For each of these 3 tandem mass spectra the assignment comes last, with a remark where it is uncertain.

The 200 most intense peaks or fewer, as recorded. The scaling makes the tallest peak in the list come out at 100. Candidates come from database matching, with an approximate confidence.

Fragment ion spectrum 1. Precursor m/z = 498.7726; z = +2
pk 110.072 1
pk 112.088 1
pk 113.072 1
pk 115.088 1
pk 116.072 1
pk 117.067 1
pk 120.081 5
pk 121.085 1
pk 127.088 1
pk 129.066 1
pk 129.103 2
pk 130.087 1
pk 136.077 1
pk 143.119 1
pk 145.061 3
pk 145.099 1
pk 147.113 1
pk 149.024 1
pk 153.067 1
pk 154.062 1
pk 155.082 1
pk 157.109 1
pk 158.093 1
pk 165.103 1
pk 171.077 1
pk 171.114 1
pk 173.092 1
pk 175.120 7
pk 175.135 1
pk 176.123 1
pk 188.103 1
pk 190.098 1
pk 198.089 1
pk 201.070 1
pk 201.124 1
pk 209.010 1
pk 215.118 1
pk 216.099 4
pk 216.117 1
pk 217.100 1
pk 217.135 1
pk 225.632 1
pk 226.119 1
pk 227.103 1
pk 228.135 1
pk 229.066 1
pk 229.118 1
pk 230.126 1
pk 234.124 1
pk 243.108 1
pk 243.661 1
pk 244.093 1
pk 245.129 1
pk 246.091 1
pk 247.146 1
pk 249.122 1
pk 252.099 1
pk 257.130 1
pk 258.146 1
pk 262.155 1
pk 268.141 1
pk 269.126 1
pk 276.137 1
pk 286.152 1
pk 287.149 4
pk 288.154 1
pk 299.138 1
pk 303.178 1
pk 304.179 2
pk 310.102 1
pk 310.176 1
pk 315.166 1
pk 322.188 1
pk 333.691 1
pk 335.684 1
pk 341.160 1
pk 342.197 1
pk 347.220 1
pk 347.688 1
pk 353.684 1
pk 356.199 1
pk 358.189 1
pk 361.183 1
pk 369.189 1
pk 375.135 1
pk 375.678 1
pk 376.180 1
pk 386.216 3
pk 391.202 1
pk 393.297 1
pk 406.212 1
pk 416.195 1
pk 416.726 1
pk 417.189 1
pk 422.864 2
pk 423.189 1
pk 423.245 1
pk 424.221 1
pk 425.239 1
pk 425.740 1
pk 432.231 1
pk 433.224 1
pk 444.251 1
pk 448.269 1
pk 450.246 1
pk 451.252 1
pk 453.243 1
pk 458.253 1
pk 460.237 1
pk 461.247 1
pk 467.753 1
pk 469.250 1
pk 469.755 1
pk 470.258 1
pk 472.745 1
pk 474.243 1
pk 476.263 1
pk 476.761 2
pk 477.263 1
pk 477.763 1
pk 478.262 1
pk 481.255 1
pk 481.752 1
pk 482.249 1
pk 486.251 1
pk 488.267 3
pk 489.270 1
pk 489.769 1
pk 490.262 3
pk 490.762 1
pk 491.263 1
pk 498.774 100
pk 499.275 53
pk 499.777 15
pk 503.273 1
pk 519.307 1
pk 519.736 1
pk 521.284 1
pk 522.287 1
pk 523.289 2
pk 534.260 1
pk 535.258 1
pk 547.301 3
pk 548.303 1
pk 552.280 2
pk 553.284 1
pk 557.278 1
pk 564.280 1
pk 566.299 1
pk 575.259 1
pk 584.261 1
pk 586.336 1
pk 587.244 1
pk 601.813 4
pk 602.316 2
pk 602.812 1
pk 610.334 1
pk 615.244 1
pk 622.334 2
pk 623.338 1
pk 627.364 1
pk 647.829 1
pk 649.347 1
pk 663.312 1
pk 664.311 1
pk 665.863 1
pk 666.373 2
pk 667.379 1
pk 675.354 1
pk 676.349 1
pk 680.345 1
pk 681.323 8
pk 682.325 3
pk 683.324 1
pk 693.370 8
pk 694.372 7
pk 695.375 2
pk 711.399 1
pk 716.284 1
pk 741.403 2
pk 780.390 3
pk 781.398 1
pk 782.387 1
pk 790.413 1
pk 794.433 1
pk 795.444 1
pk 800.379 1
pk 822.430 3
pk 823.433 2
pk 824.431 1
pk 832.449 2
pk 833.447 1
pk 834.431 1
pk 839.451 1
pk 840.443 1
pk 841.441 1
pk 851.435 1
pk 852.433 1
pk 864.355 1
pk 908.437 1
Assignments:
175.120,y1 +R
303.178,y2 +Q
450.246,y3 +F
521.284,y4 +A
622.334,y5 +T
693.370,y6 +A
425.239,y7++ +R
304.179,b2 +FR
476.263,b4 +AT
547.301,b5 +A
347.688,b6++ +F
822.430,b7 +Q
157.109,y1-H2O
158.093,y1-NH3
286.152,y2-NH3
433.224,y3-NH3
503.273,y4-H2O
675.354,y6-H2O
832.449,y7-NH3
416.726,y7-NH3++
287.149,b2-NH3
358.189,b3-NH3
458.253,b4-H2O
347.220,a3
448.269,a4
519.307,a5
794.433,a7
489.769,precursor-H2O++
490.262,precursor-NH3++
498.774,precursor++
391.202,int ATAF
112.088,imm R-NH3
120.081,imm F
121.085,imm F 13C
176.123,y1 13C
288.154,b2-NH3 13C
425.740,y7++ 13C
451.252,y3 13C
490.762,precursor-NH3++ 13C
491.263,precursor-NH3++ 13C2
499.275,precursor++ 13C
499.777,precursor++ 13C2
522.287,y4 13C
548.303,b5 13C
623.338,y5 13C
694.372,y6 13C
695.375,y6 13C2
823.433,b7 13C
824.431,b7 13C2
833.447,y7-NH3 13C
Rank 1: FRATAFQR
Chance of being right: 99%
Also possible: nothing close
PTMs: none | Error: +0.6 ppm | Intensity explained: 71% | Taxon: Homo sapiens

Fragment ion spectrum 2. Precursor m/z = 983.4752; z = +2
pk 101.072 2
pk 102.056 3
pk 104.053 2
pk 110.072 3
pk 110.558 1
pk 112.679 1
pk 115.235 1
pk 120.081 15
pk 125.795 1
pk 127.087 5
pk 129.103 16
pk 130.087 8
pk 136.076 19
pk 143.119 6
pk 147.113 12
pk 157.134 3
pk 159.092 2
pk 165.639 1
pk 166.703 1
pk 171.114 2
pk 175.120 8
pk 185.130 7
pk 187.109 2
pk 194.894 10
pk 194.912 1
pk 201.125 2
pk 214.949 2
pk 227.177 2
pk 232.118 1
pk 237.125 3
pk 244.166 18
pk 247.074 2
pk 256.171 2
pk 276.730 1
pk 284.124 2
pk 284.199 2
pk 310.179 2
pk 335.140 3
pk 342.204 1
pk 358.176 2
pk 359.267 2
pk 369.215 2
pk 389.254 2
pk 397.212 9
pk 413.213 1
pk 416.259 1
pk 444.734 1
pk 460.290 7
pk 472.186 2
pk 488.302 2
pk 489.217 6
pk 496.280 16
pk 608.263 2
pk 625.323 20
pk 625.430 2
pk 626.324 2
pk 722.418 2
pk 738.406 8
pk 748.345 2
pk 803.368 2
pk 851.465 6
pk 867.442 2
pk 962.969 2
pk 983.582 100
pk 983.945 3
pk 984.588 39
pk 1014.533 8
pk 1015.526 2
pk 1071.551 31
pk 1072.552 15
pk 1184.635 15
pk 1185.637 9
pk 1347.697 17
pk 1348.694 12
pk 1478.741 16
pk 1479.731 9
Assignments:
175.120,y1 +R
460.290,y4 +TAI
722.418,y6 +YV
851.465,y7 +E
1014.533,y8 +Y
1071.551,y9 +G
1184.635,y10 +L
1347.697,y11 +Y
1478.741,y12 +M
102.056,imm E
104.053,imm M
136.076,imm Y
1072.552,y9 13C
1185.637,y10 13C
1348.694,y11 13C
Rank 1: [Acetyl]-MDAKMYLGYEYVTAIR
Chance of being right: 75%
Also possible: MDAK[Acetyl]MYLGYEYVTAIR [25%]
Too few site-determining ions to place the modification firmly.
Taxon: Homo sapiens

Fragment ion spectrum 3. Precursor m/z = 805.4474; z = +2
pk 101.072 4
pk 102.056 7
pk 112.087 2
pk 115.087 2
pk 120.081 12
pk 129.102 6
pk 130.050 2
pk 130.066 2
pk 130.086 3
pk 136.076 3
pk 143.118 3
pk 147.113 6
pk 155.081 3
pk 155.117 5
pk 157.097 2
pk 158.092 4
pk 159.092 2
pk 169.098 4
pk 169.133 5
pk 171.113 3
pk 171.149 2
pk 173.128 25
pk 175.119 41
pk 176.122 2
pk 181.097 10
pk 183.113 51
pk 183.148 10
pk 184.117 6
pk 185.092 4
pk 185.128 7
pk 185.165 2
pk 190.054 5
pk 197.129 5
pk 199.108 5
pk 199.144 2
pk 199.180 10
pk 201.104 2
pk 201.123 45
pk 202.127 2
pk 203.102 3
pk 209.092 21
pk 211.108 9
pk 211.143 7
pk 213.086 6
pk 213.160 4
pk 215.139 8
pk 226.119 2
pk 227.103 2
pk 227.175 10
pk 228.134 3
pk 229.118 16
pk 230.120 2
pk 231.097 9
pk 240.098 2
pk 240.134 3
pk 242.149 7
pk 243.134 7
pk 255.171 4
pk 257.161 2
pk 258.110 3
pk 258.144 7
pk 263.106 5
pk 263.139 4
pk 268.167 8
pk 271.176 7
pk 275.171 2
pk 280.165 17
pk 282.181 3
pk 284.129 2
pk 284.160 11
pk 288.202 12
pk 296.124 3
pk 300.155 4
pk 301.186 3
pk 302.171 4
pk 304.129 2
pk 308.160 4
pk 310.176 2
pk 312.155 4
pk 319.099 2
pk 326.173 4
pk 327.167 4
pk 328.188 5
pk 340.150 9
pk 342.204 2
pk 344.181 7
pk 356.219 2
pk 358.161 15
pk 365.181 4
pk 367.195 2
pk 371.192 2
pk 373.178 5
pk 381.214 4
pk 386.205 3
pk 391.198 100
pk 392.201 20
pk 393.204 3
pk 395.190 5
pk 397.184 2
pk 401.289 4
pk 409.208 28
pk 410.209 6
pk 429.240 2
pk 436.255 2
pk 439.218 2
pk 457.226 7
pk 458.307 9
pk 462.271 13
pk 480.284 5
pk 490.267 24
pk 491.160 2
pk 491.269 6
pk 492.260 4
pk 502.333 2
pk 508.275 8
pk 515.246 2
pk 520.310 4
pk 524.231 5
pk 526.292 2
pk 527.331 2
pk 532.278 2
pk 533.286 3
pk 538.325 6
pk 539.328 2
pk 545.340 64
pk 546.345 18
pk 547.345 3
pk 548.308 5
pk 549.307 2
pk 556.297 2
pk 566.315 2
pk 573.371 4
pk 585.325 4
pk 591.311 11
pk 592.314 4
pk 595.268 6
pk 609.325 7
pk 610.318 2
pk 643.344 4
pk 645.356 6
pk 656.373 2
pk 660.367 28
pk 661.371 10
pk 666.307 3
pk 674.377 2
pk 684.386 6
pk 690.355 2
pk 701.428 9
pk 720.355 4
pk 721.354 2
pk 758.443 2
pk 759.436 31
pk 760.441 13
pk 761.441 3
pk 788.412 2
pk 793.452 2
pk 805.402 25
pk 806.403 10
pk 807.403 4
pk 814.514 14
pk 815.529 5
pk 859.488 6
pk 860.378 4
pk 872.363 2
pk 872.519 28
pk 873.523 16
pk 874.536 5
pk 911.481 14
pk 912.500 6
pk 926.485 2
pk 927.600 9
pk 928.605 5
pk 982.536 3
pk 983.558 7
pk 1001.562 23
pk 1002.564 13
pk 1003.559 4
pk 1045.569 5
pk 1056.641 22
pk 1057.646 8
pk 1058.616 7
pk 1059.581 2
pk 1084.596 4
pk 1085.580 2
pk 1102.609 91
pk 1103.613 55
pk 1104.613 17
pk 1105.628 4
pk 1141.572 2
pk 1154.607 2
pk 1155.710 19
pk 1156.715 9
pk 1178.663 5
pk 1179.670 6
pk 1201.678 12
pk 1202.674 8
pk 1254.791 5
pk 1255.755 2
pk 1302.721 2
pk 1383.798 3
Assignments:
175.119,y1 +R
288.202,y2 +L
401.289,y3 +I
458.307,y4 +G
545.340,y5 +S
660.367,y6 +D
759.436,y7 +V
872.519,y8 +L
1001.562,y9 +E
1102.609,y10 +T
1201.678,y11 +V
1302.721,y12 +T
209.092,b2 +[Gln->pyro-Glu]-QP
308.160,b3 +V
409.208,b4 +T
508.275,b5 +V
609.325,b6 +T
158.092,y1-NH3
271.176,y2-NH3
527.331,y5-H2O
643.344,y6-NH3
983.558,y9-H2O
1084.596,y10-H2O
1085.580,y10-NH3
391.198,b4-H2O
490.267,b5-H2O
591.311,b6-H2O
720.355,b7-H2O
181.097,a2
280.165,a3
381.214,a4
480.284,a5
143.118,int GI-CO
169.133,int PV-CO
171.113,int GI
173.128,int VT-CO
183.113,int VT-H2O
185.165,int LV-CO
197.129,int PV
199.180,int IL-CO
201.123,int VT
203.102,int TE-CO
213.086,int TE-H2O
213.160,int LV
215.139,int EL-CO
227.175,int IL
231.097,int TE
240.134,int SGI-H2O
243.134,int EL
258.144,int SGI
284.160,int TVT-H2O
302.171,int TVT
326.173,int TEL-H2O
328.188,int LVD
342.204,int ELV
344.181,int TEL
457.226,int ELVD
101.072,imm Q
102.056,imm E
112.087,imm R-NH3
176.122,y1 13C
184.117,int VT-H2O 13C
202.127,int VT 13C
392.201,b4-H2O 13C
393.204,b4-H2O 13C2
410.209,b4 13C
491.269,b5-H2O 13C
546.345,y5 13C
547.345,y5 13C2
592.314,b6-H2O 13C
661.371,y6 13C
721.354,b7-H2O 13C
760.441,y7 13C
761.441,y7 13C2
873.523,y8 13C
1002.564,y9 13C
1003.559,y9 13C2
1103.613,y10 13C
1104.613,y10 13C2
1202.674,y11 13C
Rank 1: [Gln->pyro-Glu]-QPVTVTELVDSGILR
Chance of being right: 99%
Also possible: nothing close
PTMs: cyclisation to pyroglutamate on the N-terminus | Error: +4.9 ppm | Intensity explained: 66% | Taxon: Homo sapiens

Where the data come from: The biological source of the sample is Homo sapiens. Enzyme: trypsin. Dissociation method: HCD.